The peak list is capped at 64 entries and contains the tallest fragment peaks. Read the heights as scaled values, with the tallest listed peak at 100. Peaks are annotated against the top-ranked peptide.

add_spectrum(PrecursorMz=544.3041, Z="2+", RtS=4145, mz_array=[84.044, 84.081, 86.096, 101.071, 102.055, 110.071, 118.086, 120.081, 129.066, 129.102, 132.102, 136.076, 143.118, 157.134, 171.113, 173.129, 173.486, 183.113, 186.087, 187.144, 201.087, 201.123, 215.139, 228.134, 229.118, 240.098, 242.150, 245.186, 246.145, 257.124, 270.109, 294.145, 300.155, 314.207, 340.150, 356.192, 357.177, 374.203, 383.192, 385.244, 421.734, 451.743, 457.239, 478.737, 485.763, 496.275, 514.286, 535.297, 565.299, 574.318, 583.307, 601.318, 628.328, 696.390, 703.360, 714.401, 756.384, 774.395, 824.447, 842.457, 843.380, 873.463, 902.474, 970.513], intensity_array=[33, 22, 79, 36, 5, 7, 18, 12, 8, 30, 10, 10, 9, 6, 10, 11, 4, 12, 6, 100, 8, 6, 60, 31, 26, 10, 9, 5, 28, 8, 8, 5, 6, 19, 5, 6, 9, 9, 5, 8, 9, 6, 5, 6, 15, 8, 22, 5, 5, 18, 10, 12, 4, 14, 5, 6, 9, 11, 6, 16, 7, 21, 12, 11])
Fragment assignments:
mz,ion
84.044,immonium E-H2O
86.096,immonium L/I
101.071,immonium Q
102.055,immonium E
118.086,y1
143.118,VA-CO internal
171.113,VA internal
173.129,SL-CO internal
183.113,SL-H2O internal
187.144,a2
201.087,AE internal
201.123,SL internal
215.139,b2
228.134,y2-H2O
229.118,y2-NH3
242.150,LQ internal
246.145,y2
257.124,QQ internal
300.155,VAE internal
314.207,b3
356.192,y3-H2O
357.177,y3-NH3
374.203,y3
385.244,b4
457.239,SLQQ internal
496.275,b5-H2O
514.286,b5
535.297,precursor-H2O++
574.318,y5
583.307,b6-H2O
601.318,b6
696.390,b7-H2O
703.360,y6
714.401,b7
756.384,y7-H2O
774.395,y7
824.447,b8-H2O
842.457,b8
873.463,y8
970.513,b9
Rank 1: TIVAESLQQV (99%)
Mods: none | Molecular formula: C47H82N12O17 | Calculated monoisotopic mass: 1086.5921 Da | Intensity explained: 77% | Bond coverage: 8 of 9 | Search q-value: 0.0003 | Organism: Homo sapiens | Precursor neutral mass: 1086.594 Da

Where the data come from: Taxon: Homo sapiens. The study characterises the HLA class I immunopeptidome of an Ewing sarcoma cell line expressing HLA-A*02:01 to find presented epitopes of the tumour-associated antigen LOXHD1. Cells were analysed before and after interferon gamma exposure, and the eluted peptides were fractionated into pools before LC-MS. The sample: run type: fraction series; strain: SK-N-MC expressing HLA-A*02:01; material: cells; health: Ewing sarcoma; treatment: interferon gamma; dose: 100 IU/mL; time: 24 h; extract: HLA class I peptides (bb7.2 immunoprecipitation); fraction: 9. The peptides were measured without protease digestion. Recorded with HCD fragmentation (instrument: Orbitrap Fusion).